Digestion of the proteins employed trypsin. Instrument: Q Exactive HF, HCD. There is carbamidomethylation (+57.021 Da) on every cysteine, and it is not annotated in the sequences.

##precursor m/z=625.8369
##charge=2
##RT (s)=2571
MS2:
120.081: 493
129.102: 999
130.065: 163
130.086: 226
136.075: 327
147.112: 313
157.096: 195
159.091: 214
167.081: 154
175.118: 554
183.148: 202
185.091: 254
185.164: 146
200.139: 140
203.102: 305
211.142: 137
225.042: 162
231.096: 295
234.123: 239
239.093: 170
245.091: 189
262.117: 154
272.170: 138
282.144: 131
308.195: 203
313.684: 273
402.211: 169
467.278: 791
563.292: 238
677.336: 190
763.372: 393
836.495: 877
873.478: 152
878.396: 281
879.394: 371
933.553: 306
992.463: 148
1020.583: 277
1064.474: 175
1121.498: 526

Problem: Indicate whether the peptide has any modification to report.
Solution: No.

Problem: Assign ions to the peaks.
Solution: 175.118 -> y1, 203.102 -> a2, 231.096 -> b2, 272.170 -> y2, 282.144 -> int. SPP, 308.195 -> int. PPL, 313.684 -> y6++, 467.278 -> y9++, 836.495 -> y8, 933.553 -> y9, 1020.583 -> y10

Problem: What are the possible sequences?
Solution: TESPPLPASVPR
Est. probability: 99%
Probably mixed in: KGWDAEGSPFR/2 at m/z 625.30, with 563.292 -> y5, 763.372 -> y7, 878.396 -> y8, 1064.474 -> y9, 1121.498 -> y10